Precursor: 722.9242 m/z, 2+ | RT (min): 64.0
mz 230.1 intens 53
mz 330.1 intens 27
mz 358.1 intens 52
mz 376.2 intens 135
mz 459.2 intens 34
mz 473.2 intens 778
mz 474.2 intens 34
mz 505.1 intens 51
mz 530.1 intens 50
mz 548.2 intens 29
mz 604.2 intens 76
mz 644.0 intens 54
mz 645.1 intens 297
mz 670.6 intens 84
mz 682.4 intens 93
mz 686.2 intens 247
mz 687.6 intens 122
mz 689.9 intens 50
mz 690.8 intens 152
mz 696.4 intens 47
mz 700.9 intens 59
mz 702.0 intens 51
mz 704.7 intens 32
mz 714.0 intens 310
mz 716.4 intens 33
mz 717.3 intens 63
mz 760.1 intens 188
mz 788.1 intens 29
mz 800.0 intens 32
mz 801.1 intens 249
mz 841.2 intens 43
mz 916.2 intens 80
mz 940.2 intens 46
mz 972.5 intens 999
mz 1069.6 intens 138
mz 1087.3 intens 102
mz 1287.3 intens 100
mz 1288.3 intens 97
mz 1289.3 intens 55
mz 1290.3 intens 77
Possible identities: {"[+229.1629]-QDPSAIVEK[+229.1629]": 0.99}
PTMs: a TMT 6/10/11-plex tag on the N-terminus and a TMT 6/10/11-plex tag on K9 | Chemical formula: C58[13C]8H111N13[15N]2O20 | Error: -0.0 ppm | Explained intensity: 52% | From protein: Tumor necrosis factor receptor superfamily member 21 (Tnfrsf21, Q9EPU5) | Taxon: Mus musculus | Precursor neutral mass: 1443.834 Da | Residues the ladder does not order: P3-A5
Interpreted peaks:
376.2	y1
505.1	y2
604.2	y3
717.3	y4
972.5	y7
1087.3	y8
473.2	b2
330.1	a1
1069.6	b8 or y8-H2O
714.0	prec-H2O^2
474.2	b2 M+1

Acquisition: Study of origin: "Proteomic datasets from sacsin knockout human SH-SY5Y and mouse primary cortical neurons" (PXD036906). Sample: Mus musculus. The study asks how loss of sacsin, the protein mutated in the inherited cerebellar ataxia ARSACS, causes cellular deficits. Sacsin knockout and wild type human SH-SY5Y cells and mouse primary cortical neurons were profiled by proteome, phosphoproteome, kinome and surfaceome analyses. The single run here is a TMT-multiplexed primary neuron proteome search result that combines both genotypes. Digested with trypsin. Fragmentation used: CID. Low-resolution MS/MS; allow 0.5 m/z on fragment masses.